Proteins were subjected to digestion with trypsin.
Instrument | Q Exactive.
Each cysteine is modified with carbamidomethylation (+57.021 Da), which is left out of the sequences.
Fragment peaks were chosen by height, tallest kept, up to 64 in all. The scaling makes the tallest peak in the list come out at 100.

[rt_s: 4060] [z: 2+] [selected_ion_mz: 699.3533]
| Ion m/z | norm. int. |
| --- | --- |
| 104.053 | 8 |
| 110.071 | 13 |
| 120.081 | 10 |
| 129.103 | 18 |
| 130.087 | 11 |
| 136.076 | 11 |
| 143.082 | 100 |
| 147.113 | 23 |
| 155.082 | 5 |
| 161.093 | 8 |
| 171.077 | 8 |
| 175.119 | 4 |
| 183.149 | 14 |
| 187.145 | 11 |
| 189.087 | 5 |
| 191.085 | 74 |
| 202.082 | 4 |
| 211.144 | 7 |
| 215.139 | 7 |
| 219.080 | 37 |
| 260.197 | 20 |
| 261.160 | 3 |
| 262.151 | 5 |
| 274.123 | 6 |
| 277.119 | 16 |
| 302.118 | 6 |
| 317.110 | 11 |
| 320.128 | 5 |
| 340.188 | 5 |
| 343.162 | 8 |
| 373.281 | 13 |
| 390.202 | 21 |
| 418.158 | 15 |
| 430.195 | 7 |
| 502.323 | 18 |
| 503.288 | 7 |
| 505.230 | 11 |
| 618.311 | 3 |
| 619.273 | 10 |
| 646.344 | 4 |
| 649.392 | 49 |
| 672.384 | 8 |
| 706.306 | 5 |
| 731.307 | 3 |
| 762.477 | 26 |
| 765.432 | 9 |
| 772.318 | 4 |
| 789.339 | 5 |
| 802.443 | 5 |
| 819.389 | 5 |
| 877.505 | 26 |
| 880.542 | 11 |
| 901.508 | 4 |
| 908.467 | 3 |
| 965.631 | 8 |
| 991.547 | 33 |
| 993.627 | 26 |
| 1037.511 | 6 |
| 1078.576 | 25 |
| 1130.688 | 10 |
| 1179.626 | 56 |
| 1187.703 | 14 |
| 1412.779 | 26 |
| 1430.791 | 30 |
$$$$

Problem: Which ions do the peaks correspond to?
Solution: y1 +K (147.113), y2 +L (260.197), y3 +I (373.281), y4 +E (502.323), y5 +F (649.392), y6 +I (762.477), y7 +D (877.505), y8 +N (991.547), y9 +S (1078.576), y10 +T (1179.626), b2 +SM (219.080), b3 +T (320.128), y1-H2O (129.103), y1-NH3 (130.087), b3-H2O (302.118), b7-H2O (731.307), a2 (191.085), int(TS-CO) (161.093), int(TS-H2O) (171.077), int(TS) (189.087), int(SN) (202.082), int(IF) (261.160), int(FE) (277.119), int(SND) (317.110), int(NDI) (343.162), int(IFE) (390.202), int(TSND) (418.158), int(SNDI) (430.195), int(IFEI) (503.288), int(DIFE) (505.230), M immonium (104.053), F immonium (120.081)

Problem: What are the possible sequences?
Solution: SMTSNDIFEILK
Conf.: 99%

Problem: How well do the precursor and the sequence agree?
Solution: The calculated value is m/z 699.3527, and the resulting error is +0.9 ppm.

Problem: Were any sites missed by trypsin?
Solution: There are none.

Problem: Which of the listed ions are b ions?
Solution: b2 and b3.